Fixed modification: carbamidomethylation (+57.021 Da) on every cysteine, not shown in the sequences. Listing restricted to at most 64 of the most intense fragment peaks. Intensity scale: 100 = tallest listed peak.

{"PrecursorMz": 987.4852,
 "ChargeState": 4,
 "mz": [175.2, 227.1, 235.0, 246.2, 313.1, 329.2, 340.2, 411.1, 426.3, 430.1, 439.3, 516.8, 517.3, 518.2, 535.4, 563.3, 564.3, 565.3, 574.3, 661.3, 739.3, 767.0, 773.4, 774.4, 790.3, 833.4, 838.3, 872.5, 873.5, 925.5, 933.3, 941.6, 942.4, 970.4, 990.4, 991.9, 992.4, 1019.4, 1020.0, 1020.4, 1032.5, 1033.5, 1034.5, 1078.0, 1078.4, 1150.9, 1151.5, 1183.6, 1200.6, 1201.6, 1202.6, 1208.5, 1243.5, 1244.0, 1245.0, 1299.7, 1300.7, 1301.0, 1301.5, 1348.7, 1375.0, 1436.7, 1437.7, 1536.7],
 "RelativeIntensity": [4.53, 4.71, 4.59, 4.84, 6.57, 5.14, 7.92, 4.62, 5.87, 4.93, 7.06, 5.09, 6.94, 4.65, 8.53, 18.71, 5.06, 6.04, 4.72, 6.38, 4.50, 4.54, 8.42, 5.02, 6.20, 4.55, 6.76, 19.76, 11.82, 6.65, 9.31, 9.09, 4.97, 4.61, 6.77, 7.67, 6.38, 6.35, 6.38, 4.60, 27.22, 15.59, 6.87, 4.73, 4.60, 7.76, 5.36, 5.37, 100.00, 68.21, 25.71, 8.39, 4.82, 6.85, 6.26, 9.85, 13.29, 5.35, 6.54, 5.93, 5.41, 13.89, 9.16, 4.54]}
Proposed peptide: AIQLHPLVCPAFNADFDGDQMAVHVPLSLESQAEAR
Confidence in the match: near certain
Mods: only the fixed ones | Elemental formula: C173H268N48O54S2 | Mass error: -0.6 ppm | Matched intensity: 55% | Cleavages seen: 20 of 35 | Protein: DNA-directed RNA polymerase subunit gamma (rpoC1, Q110H2) | Neutral mass: 3945.912 Da | Stretches of unproven order: A1-Q3, P6-L7, A11-F12, D15-D17, G18-D19, Q20-V23, V25-L27, S28-L29, Q32-E34
Matched peaks:
  175.2 y_1+
  246.2 y_2+
  313.1 b_3+
  426.3 b_4+
  516.8 b_9++
  535.4 a_5+
  563.3 b_5+
  564.3 b_5+ 13C
  565.3 b_10++
  574.3 y_5+
  661.3 y_6+
  773.4 b_7+
  774.4 b_7+ 13C
  790.3 y_7+
  872.5 b_8+
  873.5 b_8+ 13C
  933.3 y_17++
  990.4 y_9+
  1019.4 y_19++
  1032.5 b_9+
  1033.5 b_9+ 13C
  1200.6 y_11+ or b_11+
  1208.5 y_22++
  1243.5 y_23++
  1299.7 y_12+
  1300.7 y_24++
  1436.7 y_13+
  1437.7 y_13+ 13C

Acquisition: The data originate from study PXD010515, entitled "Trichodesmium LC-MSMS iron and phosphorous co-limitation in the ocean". Biological source: Trichodesmium erythraeum IMS101. Experimental condition: strain: IMS101. Protease: trypsin. What were the spectra measured on? Orbitrap Fusion. Low-resolution MS/MS; allow 0.5 m/z on fragment masses.